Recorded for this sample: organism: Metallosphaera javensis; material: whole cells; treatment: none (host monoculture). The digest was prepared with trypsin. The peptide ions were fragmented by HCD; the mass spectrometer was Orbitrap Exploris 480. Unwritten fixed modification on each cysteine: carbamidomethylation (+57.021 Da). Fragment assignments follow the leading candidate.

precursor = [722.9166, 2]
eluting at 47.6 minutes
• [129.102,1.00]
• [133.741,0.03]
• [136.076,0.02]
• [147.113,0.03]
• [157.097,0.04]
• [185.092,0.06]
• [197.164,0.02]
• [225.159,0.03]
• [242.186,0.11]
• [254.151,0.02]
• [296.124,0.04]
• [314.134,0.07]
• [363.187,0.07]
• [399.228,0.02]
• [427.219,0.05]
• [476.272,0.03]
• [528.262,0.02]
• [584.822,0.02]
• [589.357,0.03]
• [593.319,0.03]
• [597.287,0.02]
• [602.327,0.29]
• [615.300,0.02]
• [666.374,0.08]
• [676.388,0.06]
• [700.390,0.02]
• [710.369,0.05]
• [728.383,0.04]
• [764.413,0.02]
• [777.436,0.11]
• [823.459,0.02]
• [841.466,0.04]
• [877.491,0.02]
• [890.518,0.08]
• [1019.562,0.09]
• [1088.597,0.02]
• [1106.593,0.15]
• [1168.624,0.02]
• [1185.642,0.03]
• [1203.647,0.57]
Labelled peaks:
- 129.102: y1-18
- 147.113: y1
- 157.097: int(PS-28)
- 185.092: int(PS)
- 225.159: b2-17
- 242.186: b2
- 296.124: int(PSE-18)
- 314.134: int(PSE)
- 363.187: y3
- 427.219: int(PSEL)
- 476.272: y4
- 589.357: y5
- 593.319: y11-18^2
- 602.327: y11^2
- 615.300: int(PSELTS)
- 666.374: y12^2
- 676.388: y6
- 777.436: y7
- 890.518: y8
- 1019.562: y9
- 1106.593: y10
- 1185.642: y11-18
- 1203.647: y11
Possible sequences: {"LKPSELTSLISEK": "99%"}
Mods: none | Molecular formula: C64H113N15O22 | Theoretical neutral mass: 1443.8185 Da | Intensity explained: 89% | Bond coverage: 11 of 12 | Precursor neutral mass: 1443.819 Da